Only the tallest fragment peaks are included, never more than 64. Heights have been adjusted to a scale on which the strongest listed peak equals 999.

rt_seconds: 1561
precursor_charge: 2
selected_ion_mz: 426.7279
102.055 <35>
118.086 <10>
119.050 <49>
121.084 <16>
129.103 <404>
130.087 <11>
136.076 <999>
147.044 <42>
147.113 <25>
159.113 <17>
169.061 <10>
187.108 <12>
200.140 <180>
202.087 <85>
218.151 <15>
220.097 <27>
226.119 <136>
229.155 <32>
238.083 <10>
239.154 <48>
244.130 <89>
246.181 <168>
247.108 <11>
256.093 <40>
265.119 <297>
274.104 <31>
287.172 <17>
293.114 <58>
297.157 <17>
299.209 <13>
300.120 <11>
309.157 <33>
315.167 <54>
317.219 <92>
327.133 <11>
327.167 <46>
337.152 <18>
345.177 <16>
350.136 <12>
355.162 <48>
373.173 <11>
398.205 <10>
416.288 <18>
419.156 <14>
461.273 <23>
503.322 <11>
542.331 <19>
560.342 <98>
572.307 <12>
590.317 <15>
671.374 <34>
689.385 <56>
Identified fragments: 102.055 = imm. E | 118.086 = y1 | 136.076 = imm. Y | 159.113 = internal-SV-CO | 187.108 = internal-SV | 200.140 = internal-AK | 226.119 = internal-GSV-H2O | 229.155 = y2-NH3 | 244.130 = internal-GSV | 246.181 = y2 | 256.093 = internal-EGS-H2O | 265.119 = a2 | 274.104 = internal-EGS | 293.114 = b2 | 299.209 = y3-H2O | 315.167 = internal-GSVA | 317.219 = y3 | 350.136 = b3 | 373.173 = internal-EGSV | 416.288 = y4 | 419.156 = b4-H2O | 503.322 = y5 | 542.331 = y6-H2O | 560.342 = y6 | 671.374 = y7-H2O | 689.385 = y7
Assignment: YEGSVAKV (confidence 99%)
Share of listed intensity explained: 71%
Backbone bonds with an ion: 7 of 7
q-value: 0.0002
Protein match: Codanin-1 (CDAN1, Q8IWY9)
Protein positions: 413-420
Organism: Homo sapiens
Order not shown by the fragments: none

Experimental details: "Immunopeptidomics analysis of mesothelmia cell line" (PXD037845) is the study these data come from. The specimen is from Homo sapiens. Digestion: none; peptides measured without protease treatment. Instrument: Orbitrap Fusion.